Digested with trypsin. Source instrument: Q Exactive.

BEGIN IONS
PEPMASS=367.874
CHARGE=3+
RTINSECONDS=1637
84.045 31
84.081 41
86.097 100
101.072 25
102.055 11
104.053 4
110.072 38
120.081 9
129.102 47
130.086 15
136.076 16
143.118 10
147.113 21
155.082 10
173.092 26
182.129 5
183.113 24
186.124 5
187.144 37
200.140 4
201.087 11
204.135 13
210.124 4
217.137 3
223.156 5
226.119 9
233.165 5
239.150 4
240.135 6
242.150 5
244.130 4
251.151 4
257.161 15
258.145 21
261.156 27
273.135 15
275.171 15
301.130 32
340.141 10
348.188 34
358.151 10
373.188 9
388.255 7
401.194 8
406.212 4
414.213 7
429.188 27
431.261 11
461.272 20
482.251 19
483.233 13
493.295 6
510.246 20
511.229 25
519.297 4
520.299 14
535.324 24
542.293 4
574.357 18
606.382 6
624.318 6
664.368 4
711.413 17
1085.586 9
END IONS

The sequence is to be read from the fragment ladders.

From precursor m/z 367.874 and charge 3+, the neutral mass comes to 1100.600 Da.

y ions, from the C-terminus, starting at water plus a proton (19.018):
y1 147.113: +128.095 = K
y2 204.135: +57.022 = G
y3 261.156: +57.021 = G
y4 348.188: +87.032 = S
y5 461.272: +113.084 = L/I
y6 574.357: +113.085 = L/I
y7 711.413: +137.056 = H
Mass difference, last y ion to MH+: 390.19 = residues left unassigned

The steps fix [gap 390.19]HLLSGGK, where a mass stands for residues that they leave open. Each L may be isoleucine.

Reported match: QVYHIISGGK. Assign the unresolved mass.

- QVY: calculated 390.190, observed 390.19
The peptide's calculated mass is 1100.598 Da.

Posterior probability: 99%
Ion assignments: y1 at 147.113, y2 at 204.135, y3 at 261.156, y4 at 348.188, y5 at 461.272, y6 at 574.357, y7 at 711.413, y1-H2O at 129.102, y1-NH3 at 130.086, y2-H2O at 186.124, y3-NH3 at 244.130, b2-H2O at 210.124, b3-H2O at 373.188, b4-H2O at 510.246, b4-NH3 at 511.229, b5-NH3 at 624.318, a1 at 101.072, a2 at 200.140, int HI-CO at 223.156, int ISG-H2O at 240.135, int HI at 251.151, int ISG at 258.145, int YH-CO at 273.135, int YH at 301.130, int YHI at 414.213, immonium Q-NH3 at 84.045, immonium K-NH3 at 84.081, immonium L/I at 86.097, immonium H at 110.072, immonium Y at 136.076